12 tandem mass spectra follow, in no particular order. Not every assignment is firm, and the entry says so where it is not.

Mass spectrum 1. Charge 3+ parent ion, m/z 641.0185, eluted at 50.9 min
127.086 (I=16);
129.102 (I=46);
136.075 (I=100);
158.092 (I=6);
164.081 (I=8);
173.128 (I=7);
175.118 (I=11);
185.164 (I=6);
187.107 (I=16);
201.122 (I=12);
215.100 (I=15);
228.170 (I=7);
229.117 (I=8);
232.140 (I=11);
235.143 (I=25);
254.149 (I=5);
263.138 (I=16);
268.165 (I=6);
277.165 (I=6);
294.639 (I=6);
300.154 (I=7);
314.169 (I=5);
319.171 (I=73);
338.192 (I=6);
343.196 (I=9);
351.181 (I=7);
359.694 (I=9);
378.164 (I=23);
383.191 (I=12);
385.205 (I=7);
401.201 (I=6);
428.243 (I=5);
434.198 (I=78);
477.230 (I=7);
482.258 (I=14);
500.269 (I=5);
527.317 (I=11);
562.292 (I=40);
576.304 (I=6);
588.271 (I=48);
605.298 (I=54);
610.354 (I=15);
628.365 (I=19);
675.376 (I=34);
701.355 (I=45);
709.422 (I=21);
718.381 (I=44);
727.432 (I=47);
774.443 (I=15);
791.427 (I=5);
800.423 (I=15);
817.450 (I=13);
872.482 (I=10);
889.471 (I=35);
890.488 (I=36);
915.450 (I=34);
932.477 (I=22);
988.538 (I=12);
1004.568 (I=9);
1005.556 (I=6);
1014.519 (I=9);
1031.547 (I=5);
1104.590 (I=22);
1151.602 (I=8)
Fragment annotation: 136.08 immonium Y, 158.09 y1-17, 173.13 int TV-28, 175.12 y1, 187.11 int VD-28, 201.12 int TV, 215.10 int VD, 228.17 b2, 229.12 int DL, 232.14 y2, 235.14 int VY-28, 263.14 int VY, 294.64 y5-17(2+), 300.15 int DLA, 314.17 int VDV, 319.17 y3, 343.20 b3, 351.18 y6-17(2+), 359.69 y6(2+), 378.16 int YVD, 401.20 int DLAT, 434.20 y4, 477.23 int VYVD, 527.32 b5, 588.27 y5-17, 605.30 y5, 610.35 b6-18, 628.37 b6, 701.36 y6-17, 709.42 b7-18, 718.38 y6, 727.43 b7, 800.42 y7-17, 817.45 y7, 872.48 b8-18, 890.49 b8, 915.45 y8-17, 932.48 y8, 1014.52 y9-17, 1031.55 y9, 1104.59 b10
Proposed peptide: VKDLATVYVDVLK(carb)DSGR
Confidence in the match: good
Calculated mass: 1920.0316 Da; Error: +1.1 ppm; From protein: Apolipoprotein A-I (APOA1, P02647); Taxon: Homo sapiens

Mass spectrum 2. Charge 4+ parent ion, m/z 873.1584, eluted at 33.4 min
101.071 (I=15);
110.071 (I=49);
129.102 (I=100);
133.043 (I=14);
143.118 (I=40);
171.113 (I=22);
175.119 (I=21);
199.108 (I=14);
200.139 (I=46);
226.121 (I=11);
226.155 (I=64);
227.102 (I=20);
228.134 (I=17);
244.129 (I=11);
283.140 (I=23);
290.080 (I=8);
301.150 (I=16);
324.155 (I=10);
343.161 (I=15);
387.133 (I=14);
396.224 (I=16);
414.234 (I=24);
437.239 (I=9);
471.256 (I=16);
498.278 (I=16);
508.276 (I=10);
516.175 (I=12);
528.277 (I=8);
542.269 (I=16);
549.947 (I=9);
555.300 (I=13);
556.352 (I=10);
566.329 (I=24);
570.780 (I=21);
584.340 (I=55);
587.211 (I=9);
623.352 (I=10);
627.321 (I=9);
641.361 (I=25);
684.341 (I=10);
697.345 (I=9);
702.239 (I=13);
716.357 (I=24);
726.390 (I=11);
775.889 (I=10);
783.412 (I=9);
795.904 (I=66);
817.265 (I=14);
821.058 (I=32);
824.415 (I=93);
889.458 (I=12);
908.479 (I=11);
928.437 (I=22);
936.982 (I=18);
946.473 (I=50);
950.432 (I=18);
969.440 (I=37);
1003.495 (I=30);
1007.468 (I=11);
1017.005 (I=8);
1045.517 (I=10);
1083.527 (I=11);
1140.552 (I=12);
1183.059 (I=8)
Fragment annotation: 110.07 immonium H, 133.04 immonium C(cam), 143.12 a2, 171.11 b2, 175.12 y1, 199.11 int PE-28, 200.14 a3, 226.16 int PK, 227.10 int PE, 228.13 b3, 244.13 int DK, 290.08 int EC(cam), 301.15 int GDK, 324.16 int PPE, 343.16 b4, 387.13 int PEC(cam), 414.23 int GDKL, 437.24 int PPEI, 471.26 b5, 498.28 y4, 508.28 int PPEIA, 516.18 int PEC(cam)E, 549.95 y14(3+), 566.33 b6-18, 570.78 y9(2+), 584.34 b6, 587.21 int PEC(cam)EA, 627.32 y5, 697.35 y18(3+), 702.24 int PEC(cam)EAD, 726.39 y6, 775.89 y13(2+), 824.42 y14(2+), 889.46 y7, 936.98 y16(2+), 946.47 y8, 969.44 y25(3+), 1017.01 y17(2+), 1045.52 y18(2+), 1140.55 y9
Proposed peptide: AVGDKLPEC(cam)EADDGC(cam)PKPPEIAH(cam)GYVEHSVR
Confidence in the match: tentative
Close rivals: AVGDKLPEC(cam)EADDGC(cam)PKPPEIAHGYVEH(cam)SVR [speculative]; AVGDKLPEC(cam)EADDGC(cam)PKPPEIAHGYVE(cam)HSVR [speculative]
The peaks do not settle the modification site.

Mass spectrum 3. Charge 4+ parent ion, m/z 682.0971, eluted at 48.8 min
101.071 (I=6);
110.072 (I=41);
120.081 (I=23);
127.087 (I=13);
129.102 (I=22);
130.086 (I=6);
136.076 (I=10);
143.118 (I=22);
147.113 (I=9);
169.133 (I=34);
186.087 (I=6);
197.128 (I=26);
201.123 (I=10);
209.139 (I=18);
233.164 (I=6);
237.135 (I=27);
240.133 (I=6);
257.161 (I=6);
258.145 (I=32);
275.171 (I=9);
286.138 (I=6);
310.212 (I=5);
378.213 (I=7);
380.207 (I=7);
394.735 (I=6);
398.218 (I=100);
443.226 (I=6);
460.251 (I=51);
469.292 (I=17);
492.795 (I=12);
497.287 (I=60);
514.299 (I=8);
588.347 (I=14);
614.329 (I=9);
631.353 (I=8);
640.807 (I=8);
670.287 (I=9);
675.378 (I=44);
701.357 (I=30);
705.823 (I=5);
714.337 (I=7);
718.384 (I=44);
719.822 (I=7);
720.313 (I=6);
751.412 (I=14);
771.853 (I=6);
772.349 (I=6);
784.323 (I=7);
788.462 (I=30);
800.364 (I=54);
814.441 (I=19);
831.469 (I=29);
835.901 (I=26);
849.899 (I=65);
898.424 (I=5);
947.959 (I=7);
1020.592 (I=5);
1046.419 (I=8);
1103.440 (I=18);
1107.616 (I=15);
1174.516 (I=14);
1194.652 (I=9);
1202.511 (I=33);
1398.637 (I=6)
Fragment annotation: 101.07 immonium Q, 110.07 immonium H, 120.08 immonium F, 129.10 y1-18, 130.09 y1-17, 147.11 y1, 169.13 int VP-28, 186.09 int GQ, 197.13 int VP, 201.12 int IS, 209.14 int HV-28, 233.16 a2, 237.14 int HV, 240.13 y6(3+), 257.16 y2-18, 258.15 y2-17, 275.17 y2, 310.21 int PVI, 380.21 b3-18, 398.22 b3, 443.23 y4-17, 460.25 y4, 469.29 a4, 497.29 b4, 514.30 y9(2+), 614.33 y5-17, 631.35 y5, 640.81 b11(2+), 701.36 y6-17, 714.34 b12(2+), 718.38 y6, 771.85 b13(2+), 772.35 b13(2+) 13C, 800.36 b14(2+), 814.44 y7-17, 831.47 y7, 849.90 b15(2+), 898.42 b16(2+), 947.96 b17(2+)
Proposed peptide: FLHVPDTFEGHFDGVPVISK(carb)GQQK
Confidence in the match: good
Calculated mass: 2724.3660 Da; Error: -2.5 ppm; From protein: Inter-alpha-trypsin inhibitor heavy chain H2 (ITIH2, P19823); Taxon: Homo sapiens

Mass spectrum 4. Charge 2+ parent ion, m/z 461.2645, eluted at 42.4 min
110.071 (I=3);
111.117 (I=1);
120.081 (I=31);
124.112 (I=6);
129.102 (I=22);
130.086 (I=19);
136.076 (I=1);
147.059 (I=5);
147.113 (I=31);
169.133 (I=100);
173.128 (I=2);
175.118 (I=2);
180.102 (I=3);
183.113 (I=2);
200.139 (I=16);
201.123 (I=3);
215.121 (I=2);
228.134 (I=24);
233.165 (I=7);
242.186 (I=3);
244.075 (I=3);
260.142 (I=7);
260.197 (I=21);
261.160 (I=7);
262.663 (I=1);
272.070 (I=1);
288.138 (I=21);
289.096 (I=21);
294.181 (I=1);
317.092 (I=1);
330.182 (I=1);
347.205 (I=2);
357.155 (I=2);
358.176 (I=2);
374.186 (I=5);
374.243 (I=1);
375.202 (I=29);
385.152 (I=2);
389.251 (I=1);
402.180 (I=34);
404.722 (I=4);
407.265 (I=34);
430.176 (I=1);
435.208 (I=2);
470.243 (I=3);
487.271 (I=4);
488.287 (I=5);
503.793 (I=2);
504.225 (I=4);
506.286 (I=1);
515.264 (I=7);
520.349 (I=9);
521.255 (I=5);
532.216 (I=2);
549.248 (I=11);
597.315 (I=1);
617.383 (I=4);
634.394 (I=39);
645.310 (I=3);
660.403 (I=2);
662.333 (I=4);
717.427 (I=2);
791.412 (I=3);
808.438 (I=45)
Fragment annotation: none
Proposed peptide: unknown

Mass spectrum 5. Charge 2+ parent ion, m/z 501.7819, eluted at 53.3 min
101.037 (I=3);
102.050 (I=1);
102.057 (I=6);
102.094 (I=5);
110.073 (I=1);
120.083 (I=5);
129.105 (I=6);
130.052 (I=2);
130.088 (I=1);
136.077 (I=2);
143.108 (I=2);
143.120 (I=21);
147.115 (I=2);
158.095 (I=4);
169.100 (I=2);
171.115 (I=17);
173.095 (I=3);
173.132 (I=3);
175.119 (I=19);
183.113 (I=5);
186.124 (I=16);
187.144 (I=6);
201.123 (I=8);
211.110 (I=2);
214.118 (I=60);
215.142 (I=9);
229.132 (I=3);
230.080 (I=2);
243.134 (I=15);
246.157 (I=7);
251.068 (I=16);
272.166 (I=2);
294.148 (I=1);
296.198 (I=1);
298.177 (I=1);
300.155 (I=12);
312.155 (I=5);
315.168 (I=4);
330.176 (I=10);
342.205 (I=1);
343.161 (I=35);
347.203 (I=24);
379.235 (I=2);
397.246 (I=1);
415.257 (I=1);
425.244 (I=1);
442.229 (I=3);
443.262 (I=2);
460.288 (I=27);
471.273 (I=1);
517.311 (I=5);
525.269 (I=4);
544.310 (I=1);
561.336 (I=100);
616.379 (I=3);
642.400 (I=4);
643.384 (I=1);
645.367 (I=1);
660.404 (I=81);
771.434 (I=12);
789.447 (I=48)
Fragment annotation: 158.10 y1-17, 175.12 y1, 183.11 int VT-18, 186.12 a2, 201.12 int VT, 214.12 b2, 229.13 y2-17, 243.13 int LE, 246.16 y2, 272.17 y5-18(2+), 315.17 a3, 330.18 y3-17, 342.21 int LEV, 343.16 b3, 347.20 y3, 415.26 int VTIT, 442.23 b4, 443.26 y4-17, 460.29 y4, 525.27 b5-18, 544.31 y5-17, 561.34 y5, 642.40 y6-18, 660.40 y6, 771.43 y7-18, 789.45 y7
Proposed peptide: (carb)-GLEVTITAR
Confidence in the match: good
Calculated mass: 1001.5506 Da; Error: -1.3 ppm; From protein: Complement C3 (C3, P01024); Taxon: Homo sapiens

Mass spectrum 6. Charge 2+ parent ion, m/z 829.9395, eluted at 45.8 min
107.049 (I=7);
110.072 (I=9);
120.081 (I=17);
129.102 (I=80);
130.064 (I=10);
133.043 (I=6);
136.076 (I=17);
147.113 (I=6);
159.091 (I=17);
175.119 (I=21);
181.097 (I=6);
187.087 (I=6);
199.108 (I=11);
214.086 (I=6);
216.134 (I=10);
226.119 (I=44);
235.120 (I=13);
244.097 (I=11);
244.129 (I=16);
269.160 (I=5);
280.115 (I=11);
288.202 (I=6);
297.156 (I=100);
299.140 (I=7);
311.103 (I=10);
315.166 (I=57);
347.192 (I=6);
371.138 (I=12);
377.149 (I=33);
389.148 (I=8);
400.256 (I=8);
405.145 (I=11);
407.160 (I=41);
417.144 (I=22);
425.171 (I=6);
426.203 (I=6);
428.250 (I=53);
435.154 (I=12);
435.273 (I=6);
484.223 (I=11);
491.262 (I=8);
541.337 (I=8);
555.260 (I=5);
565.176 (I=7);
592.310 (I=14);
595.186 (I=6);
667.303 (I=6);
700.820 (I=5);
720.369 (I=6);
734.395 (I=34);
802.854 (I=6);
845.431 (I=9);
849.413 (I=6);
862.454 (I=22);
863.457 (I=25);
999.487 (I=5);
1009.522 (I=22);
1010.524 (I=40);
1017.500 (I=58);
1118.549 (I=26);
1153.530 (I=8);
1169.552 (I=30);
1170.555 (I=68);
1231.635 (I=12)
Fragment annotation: 129.10 a1, 147.11 y1, 159.09 immonium W, 181.10 int TP-18, 199.11 int TP, 216.13 a2, 226.12 b2-18, 244.13 b2, 297.16 b3-18, 315.17 b3, 400.26 a4, 428.25 b4, 491.26 y4, 541.34 b5, 592.31 y5, 720.37 y6, 849.41 y7, 999.49 y9-18, 1017.50 y9, 1118.55 y10, 1231.64 y11
Proposed peptide: (cam)-VSALLTPAEQTGTWK
Confidence in the match: fair

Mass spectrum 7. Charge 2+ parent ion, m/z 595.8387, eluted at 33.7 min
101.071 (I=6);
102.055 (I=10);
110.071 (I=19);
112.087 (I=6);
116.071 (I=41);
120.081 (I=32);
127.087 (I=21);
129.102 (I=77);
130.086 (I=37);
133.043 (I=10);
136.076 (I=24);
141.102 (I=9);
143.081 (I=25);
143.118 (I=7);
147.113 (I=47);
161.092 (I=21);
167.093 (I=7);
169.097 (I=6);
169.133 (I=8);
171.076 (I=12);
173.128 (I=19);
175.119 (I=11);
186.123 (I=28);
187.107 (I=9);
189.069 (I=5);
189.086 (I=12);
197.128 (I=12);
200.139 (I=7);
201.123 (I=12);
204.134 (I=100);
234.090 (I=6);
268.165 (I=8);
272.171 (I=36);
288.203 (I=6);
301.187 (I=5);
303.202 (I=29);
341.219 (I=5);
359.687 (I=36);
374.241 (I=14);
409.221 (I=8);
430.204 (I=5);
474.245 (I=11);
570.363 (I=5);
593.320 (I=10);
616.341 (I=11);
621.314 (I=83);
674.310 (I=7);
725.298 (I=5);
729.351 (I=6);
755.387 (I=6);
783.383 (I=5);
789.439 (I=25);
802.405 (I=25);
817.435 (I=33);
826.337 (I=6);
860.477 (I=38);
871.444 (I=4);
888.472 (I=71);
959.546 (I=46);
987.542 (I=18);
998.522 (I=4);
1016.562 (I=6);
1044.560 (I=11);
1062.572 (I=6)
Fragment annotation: 112.09 immonium R-17, 120.08 immonium F, 129.10 y1-18, 130.09 y1-17, 136.08 immonium Y, 147.11 y1, 169.13 int PV-28, 186.12 y2-18, 187.11 y2-17, 197.13 int PV, 204.13 y2, 268.17 int PVA, 303.20 y3, 359.69 b5(2+), 374.24 y4, 409.22 b6(2+), 474.25 b3, 570.36 y6, 593.32 a4, 621.31 b4, 789.44 a6, 817.44 b6, 860.48 a7, 871.44 b7-17, 888.47 b7, 959.55 a8, 987.54 b8, 1016.56 a9, 1044.56 b9
Proposed peptide: (cam)-RPYFPVAVGK
Confidence in the match: tentative

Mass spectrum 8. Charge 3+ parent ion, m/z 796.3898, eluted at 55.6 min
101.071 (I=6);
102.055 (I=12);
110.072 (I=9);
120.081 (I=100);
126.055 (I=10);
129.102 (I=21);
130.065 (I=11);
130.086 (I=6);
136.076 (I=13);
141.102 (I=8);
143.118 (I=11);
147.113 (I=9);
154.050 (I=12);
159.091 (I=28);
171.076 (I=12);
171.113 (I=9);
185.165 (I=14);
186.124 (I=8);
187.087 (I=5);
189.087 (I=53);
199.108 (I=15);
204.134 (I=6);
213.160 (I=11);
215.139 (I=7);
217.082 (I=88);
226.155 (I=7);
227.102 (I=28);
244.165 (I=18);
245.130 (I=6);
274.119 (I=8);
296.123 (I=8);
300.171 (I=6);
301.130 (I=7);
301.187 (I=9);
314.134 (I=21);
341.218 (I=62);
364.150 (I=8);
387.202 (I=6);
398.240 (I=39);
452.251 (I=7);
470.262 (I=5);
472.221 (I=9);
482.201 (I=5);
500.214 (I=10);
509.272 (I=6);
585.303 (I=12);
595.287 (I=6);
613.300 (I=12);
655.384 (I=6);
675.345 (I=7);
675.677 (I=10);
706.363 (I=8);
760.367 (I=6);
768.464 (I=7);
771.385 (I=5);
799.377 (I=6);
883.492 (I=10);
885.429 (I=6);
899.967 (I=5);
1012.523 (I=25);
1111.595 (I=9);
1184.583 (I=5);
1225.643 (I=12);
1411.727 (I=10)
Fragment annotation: 102.06 immonium E, 120.08 immonium F, 129.10 y1-18, 130.09 y1-17, 147.11 y1, 159.09 immonium W, 171.11 y3(2+), 189.09 a2, 199.11 int PE-28, 217.08 b2, 226.16 y2-18, 227.10 int PE, 244.17 y2, 245.13 int FP, 274.12 int SW, 296.12 int PES-18, 300.17 int WL, 301.13 int WN, 314.13 int PES, 341.22 y3, 364.15 b3, 387.20 int SWL, 452.25 y4-18, 470.26 y4, 500.21 int PESW, 509.27 int K(cam)EPP, 613.30 int PESWL, 655.38 y5, 675.35 y16(3+), 675.68 y16(3+) 13C, 706.36 y11(2+), 768.46 y6, 799.38 int PESWLW, 883.49 y7, 1012.52 y8, 1111.60 y9, 1225.64 y10, 1411.73 y11
Proposed peptide: SEFPESWLWNVEDLK(cam)EPPK
Confidence in the match: fair
Close rivals: SEFPESWLWNVEDLKE(cam)PPK [speculative]
The peaks do not settle the modification site.

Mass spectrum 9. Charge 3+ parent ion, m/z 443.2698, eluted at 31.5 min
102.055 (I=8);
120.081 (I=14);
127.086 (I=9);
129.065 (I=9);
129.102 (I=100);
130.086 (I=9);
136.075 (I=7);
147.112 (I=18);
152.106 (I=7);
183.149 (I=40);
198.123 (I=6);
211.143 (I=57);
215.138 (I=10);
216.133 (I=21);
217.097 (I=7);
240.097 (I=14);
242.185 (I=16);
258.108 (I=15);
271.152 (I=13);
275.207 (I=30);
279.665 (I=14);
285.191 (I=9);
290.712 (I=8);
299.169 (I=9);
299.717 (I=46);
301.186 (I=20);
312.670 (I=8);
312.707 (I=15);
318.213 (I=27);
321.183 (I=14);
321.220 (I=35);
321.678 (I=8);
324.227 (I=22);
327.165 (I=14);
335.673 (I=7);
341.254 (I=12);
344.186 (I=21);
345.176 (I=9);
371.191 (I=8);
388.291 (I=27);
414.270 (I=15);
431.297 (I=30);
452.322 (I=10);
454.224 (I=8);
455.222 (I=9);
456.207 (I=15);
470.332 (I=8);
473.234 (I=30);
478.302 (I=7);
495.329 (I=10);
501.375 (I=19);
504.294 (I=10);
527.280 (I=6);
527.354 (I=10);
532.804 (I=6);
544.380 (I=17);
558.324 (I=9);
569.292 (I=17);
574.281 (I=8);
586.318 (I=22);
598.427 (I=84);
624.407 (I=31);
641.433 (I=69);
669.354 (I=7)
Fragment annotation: 102.06 immonium E, 129.10 y1-18, 130.09 y1-17, 147.11 y1, 198.12 b2-18, 216.13 b2, 301.19 y2-17, 312.71 y5-17(2+), 318.21 y2, 321.22 y5(2+), 324.23 int PLI, 327.17 b3-18, 335.67 b6-17(2+), 344.19 b6(2+), 345.18 b3, 371.19 int EQL, 414.27 y3-17, 431.30 y3, 455.22 b4-18, 456.21 b4-17, 473.23 b4, 495.33 int PLIK(carb), 527.35 y4-17, 544.38 y4, 558.32 a5, 569.29 b5-17, 586.32 b5, 624.41 y5-17, 641.43 y5, 669.35 b6-18
Proposed peptide: SKEQLTPLIK(carb)K
Confidence in the match: good
Calculated mass: 1326.7871 Da; Error: +0.4 ppm; From protein: Apolipoprotein A-II (APOA2, P02652); Taxon: Homo sapiens

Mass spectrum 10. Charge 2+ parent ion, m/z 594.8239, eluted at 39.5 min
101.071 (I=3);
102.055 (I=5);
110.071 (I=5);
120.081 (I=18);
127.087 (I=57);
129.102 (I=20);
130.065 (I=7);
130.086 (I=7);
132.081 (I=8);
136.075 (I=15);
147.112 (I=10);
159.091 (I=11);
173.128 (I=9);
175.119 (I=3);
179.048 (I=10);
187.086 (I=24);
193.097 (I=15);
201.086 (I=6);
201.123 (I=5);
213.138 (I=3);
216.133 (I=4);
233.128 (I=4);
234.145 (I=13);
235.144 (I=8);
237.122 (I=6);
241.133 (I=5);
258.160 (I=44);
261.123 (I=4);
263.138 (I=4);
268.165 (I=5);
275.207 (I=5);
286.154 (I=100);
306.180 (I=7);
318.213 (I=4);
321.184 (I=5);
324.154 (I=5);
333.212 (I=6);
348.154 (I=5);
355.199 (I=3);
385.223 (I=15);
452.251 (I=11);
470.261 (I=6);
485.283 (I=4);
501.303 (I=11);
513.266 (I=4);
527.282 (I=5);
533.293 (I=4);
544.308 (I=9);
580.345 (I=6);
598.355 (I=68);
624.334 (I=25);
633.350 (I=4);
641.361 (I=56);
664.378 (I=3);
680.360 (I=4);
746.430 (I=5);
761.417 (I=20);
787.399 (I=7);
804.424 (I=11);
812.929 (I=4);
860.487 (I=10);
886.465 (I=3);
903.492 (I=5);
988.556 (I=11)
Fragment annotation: 102.06 immonium E, 129.10 y1-18, 130.09 y1-17, 136.08 immonium Y, 147.11 y1, 159.09 immonium W, 233.13 int YP-28, 235.14 int VY-28, 258.16 a2, 261.12 int YP, 263.14 int VY, 286.15 b2, 318.21 y2, 321.18 y5(2+), 324.15 int PPE, 385.22 b3, 452.25 y7(2+), 527.28 y4-17, 544.31 y4, 624.33 y5-17, 641.36 y5, 787.40 y6-17, 804.42 y6, 886.47 y7-17, 903.49 y7
Proposed peptide: VWVYPPEK(carb)K
Confidence in the match: good
Calculated mass: 1187.6339 Da; Error: -0.5 ppm; From protein: Hemopexin (HPX, P02790); Taxon: Homo sapiens

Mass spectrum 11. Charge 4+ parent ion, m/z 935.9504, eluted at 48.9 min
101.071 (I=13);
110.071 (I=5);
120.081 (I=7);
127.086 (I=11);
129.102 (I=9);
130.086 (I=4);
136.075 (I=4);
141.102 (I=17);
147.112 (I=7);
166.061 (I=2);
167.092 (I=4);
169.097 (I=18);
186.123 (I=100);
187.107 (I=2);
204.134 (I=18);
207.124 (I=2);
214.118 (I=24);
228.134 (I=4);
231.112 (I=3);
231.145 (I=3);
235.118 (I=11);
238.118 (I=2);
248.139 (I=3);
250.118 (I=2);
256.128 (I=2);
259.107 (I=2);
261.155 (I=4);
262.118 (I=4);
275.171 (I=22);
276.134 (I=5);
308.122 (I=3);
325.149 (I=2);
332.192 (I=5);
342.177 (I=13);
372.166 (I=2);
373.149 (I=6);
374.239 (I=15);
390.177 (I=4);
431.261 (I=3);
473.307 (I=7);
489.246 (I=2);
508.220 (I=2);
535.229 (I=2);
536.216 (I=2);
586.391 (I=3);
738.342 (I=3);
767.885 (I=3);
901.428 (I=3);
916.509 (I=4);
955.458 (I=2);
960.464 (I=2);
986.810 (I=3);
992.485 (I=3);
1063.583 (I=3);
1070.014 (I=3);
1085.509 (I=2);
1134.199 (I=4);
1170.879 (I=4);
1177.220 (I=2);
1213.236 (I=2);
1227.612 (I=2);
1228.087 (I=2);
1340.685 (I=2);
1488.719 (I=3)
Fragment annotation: 101.07 immonium Q, 110.07 immonium H, 120.08 immonium F, 129.10 y1-18, 130.09 y1-17, 136.08 immonium Y, 147.11 y1, 186.12 a2, 187.11 y2-17, 204.13 y2, 207.12 int PH-28, 214.12 b2, 228.13 int VQ, 235.12 int PH, 248.14 int QF-28, 262.12 int FN, 275.17 y3, 276.13 int QF, 325.15 b3-17, 342.18 b3, 374.24 y4, 390.18 int QFN, 473.31 y5, 489.25 b4, 586.39 y6, 767.89 y14(2+), 916.51 y10, 955.46 y17(2+), 992.49 y27(3+), 1063.58 y11, 1070.01 y19(2+), 1340.69 y13
Proposed peptide: NVQFNYPHTSVTDVTQNNFH(cam)NYFGGSEIVVAGK
Confidence in the match: good
Calculated mass: 3739.7655 Da; Error: +1.9 ppm; From protein: Inter-alpha-trypsin inhibitor heavy chain H2 (ITIH2, P19823); Taxon: Homo sapiens

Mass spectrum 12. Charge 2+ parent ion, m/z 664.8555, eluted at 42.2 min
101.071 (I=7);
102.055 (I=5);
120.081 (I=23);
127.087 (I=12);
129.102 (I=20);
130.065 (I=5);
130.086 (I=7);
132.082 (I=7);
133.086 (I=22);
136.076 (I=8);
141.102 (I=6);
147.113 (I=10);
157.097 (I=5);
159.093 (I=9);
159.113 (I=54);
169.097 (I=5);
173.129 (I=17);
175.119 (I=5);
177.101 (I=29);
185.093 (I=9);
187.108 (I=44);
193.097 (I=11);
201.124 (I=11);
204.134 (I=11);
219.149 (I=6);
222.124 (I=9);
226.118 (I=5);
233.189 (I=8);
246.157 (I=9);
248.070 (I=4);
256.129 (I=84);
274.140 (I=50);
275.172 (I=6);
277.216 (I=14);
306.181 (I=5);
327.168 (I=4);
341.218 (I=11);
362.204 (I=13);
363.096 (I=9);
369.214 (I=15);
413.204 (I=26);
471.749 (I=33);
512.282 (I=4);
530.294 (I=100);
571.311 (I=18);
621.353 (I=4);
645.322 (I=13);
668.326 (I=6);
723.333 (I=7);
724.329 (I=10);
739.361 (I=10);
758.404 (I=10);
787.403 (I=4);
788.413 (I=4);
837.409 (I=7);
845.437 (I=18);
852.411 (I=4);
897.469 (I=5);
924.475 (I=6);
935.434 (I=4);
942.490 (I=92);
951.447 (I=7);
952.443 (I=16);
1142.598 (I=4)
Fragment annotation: none
Proposed peptide: none found

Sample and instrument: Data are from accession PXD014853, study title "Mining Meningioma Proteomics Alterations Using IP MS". organism=Homo sapiens. Interaction partners of Annexin A2 (ANXA2) were sought in meningioma brain tumor tissue by immunoprecipitation with an ANXA2-specific antibody followed by LC-MS/MS. This belongs to a larger proteomics study of meningioma grades versus non-tumor controls. Tumor tissue lysate precleared on Protein G beads, immunoprecipitated with antibody-conjugated beads against ANXA2, complex separated by SDS-PAGE, trypsin digested; LC-MS/MS on Q Exactive Orbitrap, analyzed in Proteome Discoverer. The sample: material: brain tumor tissue lysate; treatment: immunoprecipitation with anti-ANXA2 antibody; extract: ANXA2 immunoprecipitate, SDS-PAGE separated. Peptides were generated by digestion with trypsin. Acquisition: HCD on Q Exactive.